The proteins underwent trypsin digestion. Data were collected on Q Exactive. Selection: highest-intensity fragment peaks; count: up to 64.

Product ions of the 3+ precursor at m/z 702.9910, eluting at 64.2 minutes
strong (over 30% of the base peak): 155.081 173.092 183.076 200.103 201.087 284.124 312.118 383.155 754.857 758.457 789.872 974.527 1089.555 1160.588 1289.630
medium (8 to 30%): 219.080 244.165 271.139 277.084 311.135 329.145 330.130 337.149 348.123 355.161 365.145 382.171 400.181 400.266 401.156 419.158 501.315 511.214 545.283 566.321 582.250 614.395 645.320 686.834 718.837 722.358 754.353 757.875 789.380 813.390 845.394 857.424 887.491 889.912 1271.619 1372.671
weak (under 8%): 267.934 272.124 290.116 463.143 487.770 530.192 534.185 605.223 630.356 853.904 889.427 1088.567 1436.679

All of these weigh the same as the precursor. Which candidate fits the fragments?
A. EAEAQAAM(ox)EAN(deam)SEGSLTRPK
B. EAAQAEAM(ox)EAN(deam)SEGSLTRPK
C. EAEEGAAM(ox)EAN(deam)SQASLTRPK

Answer: A
The b and y ions that match come to 21 for A, 19 for B and 7 for C.

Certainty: 99%
Annotated peaks: {"312.118": "b(3)-H2O", "183.076": "b(2)-H2O", "758.457": "y(7)", "201.087": "b(2)", "974.527": "y(9)", "173.092": "a(2)", "1089.555": "y(10)", "789.872": "y(15)(2+)", "1160.588": "y(11)", "1289.630": "y(12)", "383.155": "b(4)-H2O", "200.103": "int. AQ", "754.857": "y(14)(2+)+i", "757.875": "y(15)-CH4SO(2+)", "501.315": "y(4)", "244.165": "y(2)", "614.395": "y(5)", "330.130": "b(3)", "348.123": "int. AM(ox)E", "887.491": "y(8)", "754.353": "y(14)(2+)", "311.135": "int. EAQ-H2O", "545.283": "y(10)(2+)", "718.837": "y(13)(2+)", "400.266": "y(3)", "845.394": "y(16)-NH3(2+)", "419.158": "int. AAM(ox)E", "722.358": "y(14)-CH4SO(2+)", "271.139": "int. AQA", "277.084": "int. M(ox)E", "645.320": "y(12)(2+)", "400.181": "int. AEAQ", "329.145": "int. EAQ", "582.250": "b(6)-H2O", "857.424": "y(17)-CH4SO(2+)", "219.080": "int. AM(ox)", "686.834": "y(13)-CH4SO(2+)", "1372.671": "y(13)-CH4SO", "511.214": "b(5)-H2O", "1271.619": "y(12)-H2O", "1436.679": "y(13)", "853.904": "y(16)(2+)", "272.124": "int. AEA", "290.116": "int. AAM(ox)", "487.770": "y(9)(2+)", "889.427": "y(17)(2+)"}